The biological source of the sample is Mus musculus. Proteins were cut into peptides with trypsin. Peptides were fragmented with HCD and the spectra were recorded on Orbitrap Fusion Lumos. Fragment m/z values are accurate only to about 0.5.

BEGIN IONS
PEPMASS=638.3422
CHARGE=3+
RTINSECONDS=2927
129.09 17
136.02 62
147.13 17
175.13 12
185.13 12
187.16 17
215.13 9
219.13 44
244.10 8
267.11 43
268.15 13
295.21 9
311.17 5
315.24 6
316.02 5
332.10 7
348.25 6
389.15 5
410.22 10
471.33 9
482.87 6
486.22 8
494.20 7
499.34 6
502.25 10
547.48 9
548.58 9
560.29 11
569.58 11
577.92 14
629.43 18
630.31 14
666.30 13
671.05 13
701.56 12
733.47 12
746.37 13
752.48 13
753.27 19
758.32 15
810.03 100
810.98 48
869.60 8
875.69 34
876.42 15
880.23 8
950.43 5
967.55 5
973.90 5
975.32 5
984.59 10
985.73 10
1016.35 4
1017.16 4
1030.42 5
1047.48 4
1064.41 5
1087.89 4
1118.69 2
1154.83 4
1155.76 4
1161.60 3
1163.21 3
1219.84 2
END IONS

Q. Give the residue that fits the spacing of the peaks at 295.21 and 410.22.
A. Between the peaks lies a gap of 115.01, matching aspartate (D), for which the residue mass is 115.03.

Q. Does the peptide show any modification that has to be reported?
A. None to report.

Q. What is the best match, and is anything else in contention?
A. YMDYSVGILIKKPEEK, 99%

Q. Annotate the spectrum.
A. y1 147.13; y4 502.25; y6 758.32; y8 984.59; y10 1154.83; y10++ 577.92; y12++ 671.05; y13++ 752.48; y14++ 810.03; y15++ 875.69; b2 295.21; b3 410.22; b12+++ 471.33; y1-H2O 129.09; y8-NH3 967.55; a2 267.11; b13-NH3++ or b13-H2O++ 746.37; imm(Y) 136.02